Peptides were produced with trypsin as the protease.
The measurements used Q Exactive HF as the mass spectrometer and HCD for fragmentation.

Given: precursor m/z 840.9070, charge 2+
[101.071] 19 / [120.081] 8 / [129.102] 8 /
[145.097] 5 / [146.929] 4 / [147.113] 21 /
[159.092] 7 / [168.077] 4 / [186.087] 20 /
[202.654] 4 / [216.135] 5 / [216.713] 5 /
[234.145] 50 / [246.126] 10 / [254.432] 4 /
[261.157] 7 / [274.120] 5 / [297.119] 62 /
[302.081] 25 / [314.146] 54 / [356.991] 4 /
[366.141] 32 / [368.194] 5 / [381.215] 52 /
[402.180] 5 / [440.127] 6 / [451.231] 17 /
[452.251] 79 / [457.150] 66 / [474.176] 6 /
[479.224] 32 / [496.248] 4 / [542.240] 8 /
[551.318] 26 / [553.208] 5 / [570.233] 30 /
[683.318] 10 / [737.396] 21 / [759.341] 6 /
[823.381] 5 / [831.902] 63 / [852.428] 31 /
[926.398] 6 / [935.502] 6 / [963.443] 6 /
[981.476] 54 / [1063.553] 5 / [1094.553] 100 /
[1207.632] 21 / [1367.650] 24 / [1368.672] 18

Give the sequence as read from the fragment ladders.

A neutral mass of 1679.799 Da follows from the precursor at m/z 840.9070 with charge 2+.

The y-ion series, read from the C-terminus, with a start of 19.018 (water plus a proton):
y1 147.113: +128.095 = K
y2 234.145: +87.032 = S
y3 381.215: +147.070 = F
y4 452.251: +71.036 = A
y5 551.318: +99.067 = V
y6 737.396: +186.078 = W
y7 852.428: +115.032 = D
y8 981.476: +129.048 = E
y9 1094.553: +113.077 = L/I
y10 1207.632: +113.079 = L/I
y11 1367.650: +160.018 = C(+57.02)
Intact peptide (MH+) less the final y ion: 313.16 = an unresolved gap

b series, reading in from the N-terminus, initial value a proton (1.007):
b2 186.087: +185.080 = tentatively A + N, or G + Q, order unknown
b3 314.146: +128.059 = Q
b4 474.176: +160.030 = C(+57.02)

These steps get as far as <185.080>QC(cam)LLEDWVAFSK, leaving the gaps open. Each L may be isoleucine.

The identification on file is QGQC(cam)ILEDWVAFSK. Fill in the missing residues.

185.080 = QG (calculated 185.080)
The whole peptide comes to 1679.798 Da, against 1679.799 measured.

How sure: 99%
Peaks accounted for: 101.071 -> a1 | 120.081 -> Imm-F | 129.102 -> y1-H2O | 147.113 -> y1 | 159.092 -> Imm-W | 168.077 -> b2-H2O | 186.087 -> b2 | 216.135 -> y2-H2O | 234.145 -> y2 | 246.126 -> C(cam)I-CO internal | 274.120 -> C(cam)I internal | 297.119 -> b3-NH3 | 314.146 -> b3 | 381.215 -> y3 | 402.180 -> QC(cam)I internal | 452.251 -> y4 | 457.150 -> b4-NH3 | 474.176 -> b4 | 551.318 -> y5 | 570.233 -> b5-NH3 | 683.318 -> b6-NH3 | 737.396 -> y6 | 831.902 -> p-H2O²⁺ | 852.428 -> y7 | 926.398 -> b8-H2O | 963.443 -> y8-H2O | 981.476 -> y8 | 1094.553 -> y9 | 1207.632 -> y10 | 1367.650 -> y11